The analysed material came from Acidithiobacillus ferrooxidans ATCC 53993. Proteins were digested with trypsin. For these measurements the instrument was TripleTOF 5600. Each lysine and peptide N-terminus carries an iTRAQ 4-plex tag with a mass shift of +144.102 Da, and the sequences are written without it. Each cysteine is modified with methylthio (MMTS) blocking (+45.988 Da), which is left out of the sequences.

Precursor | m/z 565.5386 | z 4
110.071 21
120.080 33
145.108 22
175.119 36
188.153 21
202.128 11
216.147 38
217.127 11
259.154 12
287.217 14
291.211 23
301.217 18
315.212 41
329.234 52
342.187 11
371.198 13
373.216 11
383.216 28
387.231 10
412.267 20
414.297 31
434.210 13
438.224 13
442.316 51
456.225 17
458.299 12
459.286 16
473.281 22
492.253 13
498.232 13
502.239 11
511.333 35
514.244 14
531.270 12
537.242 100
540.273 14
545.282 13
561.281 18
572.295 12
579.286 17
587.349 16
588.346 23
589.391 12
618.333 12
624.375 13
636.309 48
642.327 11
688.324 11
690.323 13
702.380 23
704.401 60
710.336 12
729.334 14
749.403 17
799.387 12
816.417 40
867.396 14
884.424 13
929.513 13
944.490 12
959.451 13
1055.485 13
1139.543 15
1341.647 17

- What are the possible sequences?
  1. ALIFDVDGTLADTERDAHR, very high

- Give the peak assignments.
  175.119 is y1 | 383.216 is y3 | 498.232 is y4 | 884.424 is y7 | 1341.647 is y12 | 216.147 is b1 | 329.234 is b2 | 442.316 is b3 | 589.391 is b4 | 704.401 is b5 | 867.396 is y7-NH3 | 434.210 is y7-NH3^2 | 188.153 is a1 | 561.281 is p-NH3^4 | 110.071 is imm(H) | 120.080 is imm(F) | 145.108 is tag ion

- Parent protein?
  Phosphatase (A4H96_06570, A0A179BKR3), residues 5 to 23; number of other genes with the same peptide: 1.